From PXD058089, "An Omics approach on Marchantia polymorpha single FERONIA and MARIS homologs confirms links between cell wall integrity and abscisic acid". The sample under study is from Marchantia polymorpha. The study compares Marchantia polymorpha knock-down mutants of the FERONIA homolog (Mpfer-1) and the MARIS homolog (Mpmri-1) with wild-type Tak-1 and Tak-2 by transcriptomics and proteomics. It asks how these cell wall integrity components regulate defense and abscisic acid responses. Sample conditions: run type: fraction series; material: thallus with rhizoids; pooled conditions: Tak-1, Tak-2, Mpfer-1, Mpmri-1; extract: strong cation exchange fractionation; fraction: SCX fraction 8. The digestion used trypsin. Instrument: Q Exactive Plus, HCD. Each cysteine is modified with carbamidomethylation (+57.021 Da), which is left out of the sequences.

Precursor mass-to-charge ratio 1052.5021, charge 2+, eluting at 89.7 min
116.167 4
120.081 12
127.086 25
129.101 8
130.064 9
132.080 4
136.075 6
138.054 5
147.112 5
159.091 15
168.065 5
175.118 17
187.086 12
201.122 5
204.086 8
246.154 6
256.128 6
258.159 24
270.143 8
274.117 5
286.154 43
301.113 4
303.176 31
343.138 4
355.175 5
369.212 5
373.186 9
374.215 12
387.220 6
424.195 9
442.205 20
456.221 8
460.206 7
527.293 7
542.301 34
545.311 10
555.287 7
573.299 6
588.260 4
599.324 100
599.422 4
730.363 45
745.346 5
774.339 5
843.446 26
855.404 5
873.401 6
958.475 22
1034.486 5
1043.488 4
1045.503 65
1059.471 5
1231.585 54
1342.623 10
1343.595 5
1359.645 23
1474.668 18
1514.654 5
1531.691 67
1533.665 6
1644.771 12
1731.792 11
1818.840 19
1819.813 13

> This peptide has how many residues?
Length: 20 residues.

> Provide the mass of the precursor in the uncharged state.
With 1.00728 as the proton mass, (m/z − 1.00728) × 2 = 2102.990 Da.

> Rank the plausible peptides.
VWSSLGDQWSDLMGPAAGAR
Reliability: high

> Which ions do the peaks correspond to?
159.091 → imm W
175.118 → y_1
201.122 → internal SL
246.154 → y_2
258.159 → a_2
274.117 → internal WS
286.154 → b_2
301.113 → internal GDQ
303.176 → y_3
355.175 → b_3-H2O
373.186 → b_3
374.215 → y_4
442.205 → b_4-H2O
542.301 → y_6
555.287 → b_5-H2O
573.299 → b_5
599.324 → y_7
730.363 → y_8
745.346 → b_7
843.446 → y_9
855.404 → b_8-H2O
873.401 → b_8
958.475 → y_10
1043.488 → prec-H2O(2+)
1045.503 → y_11
1231.585 → y_12
1342.623 → y_13-NH3
1359.645 → y_13
1474.668 → y_14
1514.654 → y_15-NH3
1531.691 → y_15
1644.771 → y_16
1731.792 → y_17
1818.840 → y_18

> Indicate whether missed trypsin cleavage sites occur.
Zero.

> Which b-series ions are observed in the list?
b2, b3, b5, b7 and b8.